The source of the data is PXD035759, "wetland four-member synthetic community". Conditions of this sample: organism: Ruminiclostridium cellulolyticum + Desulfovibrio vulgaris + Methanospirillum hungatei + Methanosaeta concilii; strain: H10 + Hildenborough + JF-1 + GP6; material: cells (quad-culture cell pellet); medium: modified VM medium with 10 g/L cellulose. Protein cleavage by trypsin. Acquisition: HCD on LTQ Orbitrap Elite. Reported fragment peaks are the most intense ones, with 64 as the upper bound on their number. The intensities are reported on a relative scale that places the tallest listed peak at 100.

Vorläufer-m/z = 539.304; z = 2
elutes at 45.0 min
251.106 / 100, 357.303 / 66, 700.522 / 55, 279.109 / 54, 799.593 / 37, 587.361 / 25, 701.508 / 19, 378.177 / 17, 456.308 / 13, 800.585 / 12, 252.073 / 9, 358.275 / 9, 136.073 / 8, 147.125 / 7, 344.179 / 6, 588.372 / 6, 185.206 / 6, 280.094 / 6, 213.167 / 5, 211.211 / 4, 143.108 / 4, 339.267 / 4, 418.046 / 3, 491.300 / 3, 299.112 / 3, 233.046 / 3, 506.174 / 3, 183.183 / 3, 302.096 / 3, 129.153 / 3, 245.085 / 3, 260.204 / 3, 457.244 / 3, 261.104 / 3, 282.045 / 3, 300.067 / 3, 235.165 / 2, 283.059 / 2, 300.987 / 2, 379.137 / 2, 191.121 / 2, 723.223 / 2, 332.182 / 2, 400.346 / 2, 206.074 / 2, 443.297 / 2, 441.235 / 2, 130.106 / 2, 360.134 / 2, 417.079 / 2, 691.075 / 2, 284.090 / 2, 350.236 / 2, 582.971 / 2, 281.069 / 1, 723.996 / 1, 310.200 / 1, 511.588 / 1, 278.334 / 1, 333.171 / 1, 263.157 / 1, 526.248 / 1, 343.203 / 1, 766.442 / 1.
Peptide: DYVLMVPLK [very strong, 99%]
Monoisotopic mass: 1076.5940 Da | Explained intensity: 31% | Backbone bonds with an ion: 4 of 8 | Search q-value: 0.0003 | From protein: Copper amine oxidase domain protein (Ccel_1942, B8I3E7) | Protein positions: 272-280 | Precursor neutral mass: 1076.593 Da | Order taken from the database: D1-V3, V6-P7, L8-K9
Marked peaks: a2 at 251.11, y5 at 587.36, b3 at 378.18, y4 at 456.31, immonium Y at 136.07, y5 isotope at 588.37, y2 at 260.20